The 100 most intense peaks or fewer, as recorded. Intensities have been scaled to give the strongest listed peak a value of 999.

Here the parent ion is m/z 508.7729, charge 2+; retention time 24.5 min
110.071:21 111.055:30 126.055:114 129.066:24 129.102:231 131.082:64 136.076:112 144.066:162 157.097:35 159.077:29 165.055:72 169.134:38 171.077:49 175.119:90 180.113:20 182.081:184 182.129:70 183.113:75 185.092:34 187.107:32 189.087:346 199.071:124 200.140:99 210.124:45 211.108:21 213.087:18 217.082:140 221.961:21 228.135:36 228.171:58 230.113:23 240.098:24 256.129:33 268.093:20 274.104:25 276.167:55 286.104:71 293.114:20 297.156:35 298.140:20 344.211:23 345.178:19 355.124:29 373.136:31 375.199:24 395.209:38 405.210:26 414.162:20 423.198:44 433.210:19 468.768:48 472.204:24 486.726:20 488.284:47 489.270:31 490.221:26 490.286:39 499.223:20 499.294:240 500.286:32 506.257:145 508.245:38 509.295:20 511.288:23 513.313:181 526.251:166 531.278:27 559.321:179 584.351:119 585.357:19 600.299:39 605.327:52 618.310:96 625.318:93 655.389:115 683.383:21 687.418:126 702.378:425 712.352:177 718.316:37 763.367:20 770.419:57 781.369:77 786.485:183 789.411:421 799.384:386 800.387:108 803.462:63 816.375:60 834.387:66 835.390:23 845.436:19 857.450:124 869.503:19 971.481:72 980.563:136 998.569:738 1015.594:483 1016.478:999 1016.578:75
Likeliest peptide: QVSPVTETR (confident, 99%)
Elemental formula: C42H73N13O16; Share of listed intensity explained: 16%; Protein match: Protein associated with UVRAG as autophagy enhancer (RUBCNL, Q9H714); Residues: 281-289; Observed mass: 1015.531 Da; Residues the ladder does not order: Q1-V2
Interpreted peaks: 702.38 y6, 789.41 y7, 506.26 y4, 200.14 a2, 175.12 y1, 276.17 y2, 605.33 y5, 210.12 b2-18, 395.21 y7^2+, 228.14 b2, 297.16 b3-18, 405.21 y3, 511.29 b5, 211.11 b2-17, 298.14 b3-17

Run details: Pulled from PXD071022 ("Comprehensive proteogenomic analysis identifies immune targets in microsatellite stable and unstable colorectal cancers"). The analysed material came from Homo sapiens. The sample: material: primary tumor tissue (colon); clinical group: colorectal adenocarcinoma; extract: HLA class I peptides (W6/32 immunoprecipitation). Measurement was carried out with no protease digestion. The peptides were measured on Orbitrap Ascend.